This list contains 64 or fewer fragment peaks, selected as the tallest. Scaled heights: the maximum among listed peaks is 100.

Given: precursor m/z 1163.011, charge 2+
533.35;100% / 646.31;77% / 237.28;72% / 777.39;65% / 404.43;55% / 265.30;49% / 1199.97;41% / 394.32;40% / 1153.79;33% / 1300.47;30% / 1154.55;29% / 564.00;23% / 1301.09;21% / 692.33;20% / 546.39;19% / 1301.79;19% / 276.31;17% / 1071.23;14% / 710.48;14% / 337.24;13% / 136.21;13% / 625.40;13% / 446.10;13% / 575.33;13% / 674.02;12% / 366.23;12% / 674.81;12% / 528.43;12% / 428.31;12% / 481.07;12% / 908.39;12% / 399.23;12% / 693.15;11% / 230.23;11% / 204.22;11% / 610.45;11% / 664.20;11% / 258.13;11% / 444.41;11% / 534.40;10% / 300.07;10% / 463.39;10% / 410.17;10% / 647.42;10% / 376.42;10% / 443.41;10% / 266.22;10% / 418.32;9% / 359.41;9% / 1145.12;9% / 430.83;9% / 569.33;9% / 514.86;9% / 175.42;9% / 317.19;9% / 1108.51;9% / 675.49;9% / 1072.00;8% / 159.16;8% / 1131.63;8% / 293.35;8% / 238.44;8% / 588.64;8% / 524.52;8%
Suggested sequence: TYESTQEWTQYMMLEQTR, almost certain
Mods: none
Calculated mass: 2324.0089 Da
Matched intensity: 58%
Cleavages seen: 11 of 17
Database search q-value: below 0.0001
Source protein: Rod cGMP-specific 3',5'-cyclic phosphodiesterase subunit alpha (Pde6a, P27664)
Taxon: Mus musculus
Precursor neutral mass: 2324.007 Da
Peak annotations: 175.42 y(1), 276.31 y(2), 404.43 y(3), 533.35 y(4), 646.31 y(5), 777.39 y(6), 908.39 y(7), 1199.97 y(9), 265.30 b(2), 394.32 b(3), 710.48 b(6), 376.42 b(3)-H2O, 463.39 b(4)-H2O, 692.33 b(6)-H2O, 1108.51 b(9)-H2O, 237.28 a(2), 366.23 a(3), 1153.79 precursor-H2O 2+, 136.21 imm(Y), 159.16 imm(W), 534.40 y(4) iso1, 647.42 y(5) iso1, 693.15 b(6)-H2O iso1

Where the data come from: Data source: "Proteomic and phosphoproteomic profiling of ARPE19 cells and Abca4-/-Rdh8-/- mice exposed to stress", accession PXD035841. The study's record names Homo sapiens and Mus musculus. The proteins underwent trypsin digestion. Note that the data were acquired on Orbitrap Fusion Lumos with HCD fragmentation. Fragment masses are of low resolution, good to about 0.5 m/z.